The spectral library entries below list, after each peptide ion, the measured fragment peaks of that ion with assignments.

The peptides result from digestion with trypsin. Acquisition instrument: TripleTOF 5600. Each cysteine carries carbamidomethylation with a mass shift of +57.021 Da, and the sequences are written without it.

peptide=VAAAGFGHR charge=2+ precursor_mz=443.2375
110.0710	34	imm(H)
120.0794	25	imm(F)
143.1177	34	a2
171.1134	31	b2
175.1183	31	y1
195.0859	11	internal GH
242.1476	39	b3
312.1714	17	?
358.1855	28	y7^2
369.1991	42	y3
470.2272	9	?
513.2618	11	?
516.2681	17	y4
532.2566	8	?
538.2522	11	?
556.2548	11	y5-17
573.2911	77	y5
627.2953	8	y6-17
639.2559	8	?
644.2932	11	?
644.3309	54	y6
645.3133	11	?
655.3453	8	?
715.3635	100	y7
716.3762	8	?
768.3988	6	?
786.3943	31	y8
786.4251	19	?
885.4736	73	prec
958.4895	6	?
Confidence: 99%

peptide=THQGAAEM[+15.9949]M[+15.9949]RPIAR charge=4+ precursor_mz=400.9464
110.0691	91	imm(H)
112.0864	37	imm(R-17)
158.0900	26	y1-17
167.0872	37	?
175.1186	71	y1
183.1488	27	?
195.0836	42	?
205.9167	68	?
207.9118	37	?
220.1255	22	?
229.1339	28	y2-17
239.1092	95	b2
266.1284	43	?
305.1356	26	?
323.1434	26	internal HQG
349.1625	28	b3-18
351.1417	44	?
359.2461	34	y3
359.9064	37	?
366.1774	28	?
367.1680	42	b3
379.1658	26	?
389.7409	26	?
421.7392	37	y7-64^2
423.1982	21	?
424.1902	52	b4
453.7384	47	y7^2
456.2726	32	?
456.3019	90	y4
467.2556	34	?
477.2293	43	b5-18
495.2223	100	b5
518.7618	21	?
545.3046	17	?
553.7842	26	y9^2
554.2712	19	?
566.2662	16	b6
595.3696	26	y5-17
663.3674	17	?
678.3990	16	?
687.3886	16	?
695.4353	26	?
718.4548	10	?
733.3865	11	?
761.4464	37	?
805.4545	11	?
843.4493	26	?
861.3952	12	?
889.4865	74	?
907.4907	52	?
971.5079	38	y8-64
978.5422	66	?
1042.5364	79	y9-64
Confidence: 99%

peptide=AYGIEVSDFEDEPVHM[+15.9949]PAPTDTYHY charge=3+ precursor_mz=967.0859
136.0758	23	imm(Y)
171.1131	13	internal GI
207.1167	17	a2
235.1094	30	b2
292.1299	70	b3
300.1596	17	?
319.1415	30	y2
325.1821	9	?
371.1920	13	?
377.2150	73	?
405.2116	43	b4
488.2478	17	?
506.2610	13	a5
516.2424	34	b5-18
534.2461	47	b5
558.1902	9	?
560.2269	13	?
583.2533	34	y4
606.3204	9	?
633.3253	66	b6
715.2943	13	?
818.4232	17	?
828.3607	18	y14-18^2
837.3757	22	y14^2
889.3818	22	?
894.8943	26	y15^2
896.3813	52	y7
907.0459	17	?
959.3981	22	y16^2
961.0820	34	prec-18^3
1033.4429	39	?
1064.4622	23	y9
1090.4731	21	?
1090.9596	43	?
1133.9683	66	y19^2
1134.0009	26	?
1134.4629	100	y19^2 isotope
1147.5291	22	?
1183.5111	79	y20^2
1183.9824	45	?
1194.4583	9	?
1211.4934	30	y10
1248.0005	74	?
1248.0388	79	y21^2
1333.0780	54	y23^2
1333.1233	47	?
1333.5599	33	?
1337.5958	9	?
1349.5278	9	?
1355.5796	22	b12
1544.6820	86	y13
1544.6938	9	?
Confidence: 99%

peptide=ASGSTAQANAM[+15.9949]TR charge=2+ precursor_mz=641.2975
159.0764	7	b2
171.0754	4	?
175.1198	4	y1
198.0882	9	b3-18
200.1042	4	internal AQ
228.0978	5	?
242.1148	5	?
257.1265	4	internal ANA
258.1103	6	?
259.1386	4	y2-17
276.1678	12	y2
284.1385	4	?
285.1215	8	b4-18
297.1198	8	?
299.1353	6	?
303.1323	10	b4
315.1326	5	?
323.1327	5	?
341.1467	6	?
350.1474	6	?
358.1736	4	?
368.1554	16	?
386.1705	19	b5-18
404.1848	12	b5
421.1835	5	?
423.2025	11	y3
430.2449	6	y4-64
439.1967	12	?
457.2063	15	b6-18
475.2148	12	b6
494.2392	18	y4
494.2598	4	?
544.2875	20	y5-64
562.2637	8	y11^2
567.2540	5	?
585.2640	6	b7-18
603.2781	13	b7
608.2848	41	y5
609.2806	5	?
609.3002	4	prec-64^2
615.3218	41	y6-64
656.3074	4	b8-18
674.3118	8	b8
679.3205	100	y6
726.3473	5	?
726.3656	7	?
743.3846	43	y7-64
788.3715	4	?
790.3533	8	y7-17
807.3816	93	y7
814.4198	38	y8-64
859.3974	5	b10
861.4023	5	y8-17
878.4206	57	y8
915.4282	4	?
915.4639	10	y9-64
915.4886	8	?
979.4501	11	y9
979.4807	23	?
1059.5256	4	y11-64
1105.5125	4	y11-18
1123.5253	4	y11
1245.5714	19	?
1263.5802	33	?
Confidence: 99%

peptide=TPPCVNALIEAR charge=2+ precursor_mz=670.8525
115.0847	1	?
169.0903	1	?
171.1114	6	a2
175.1141	3	?
199.1069	2	b2
230.0971	2	?
246.1518	6	y2
258.0895	4	?
258.1510	3	?
309.1864	2	?
357.0472	1	?
357.1645	2	?
358.1581	1	?
375.2009	2	y3
380.2086	2	?
411.1668	1	?
488.2790	3	y4
523.2714	2	y9^2
542.2394	2	internal PCVNA
576.3126	3	?
601.3682	3	y5
620.8110	2	?
653.3439	2	?
661.8499	2	prec-18^2
662.3356	2	prec-17^2
726.3994	1	?
735.3453	2	?
786.4312	2	?
786.4477	6	y7
787.4736	2	?
791.3630	1	?
797.4119	1	?
806.3777	2	?
854.8927	1	?
885.4869	2	?
885.4995	1	?
885.5121	2	y8
885.5205	2	?
885.5435	4	?
886.5165	2	?
896.4999	1	?
966.5212	1	b9
1003.5524	1	?
1045.5356	1	?
1045.5447	2	y9
1045.5747	9	?
1142.5685	13	?
1142.5828	6	?
1142.5934	22	?
1142.6018	12	y10
1142.6113	12	?
1142.6281	21	?
1142.6448	3	?
1142.6591	2	?
1239.6510	25	y11
1239.6869	5	?
1340.7021	100	prec
Confidence: 99%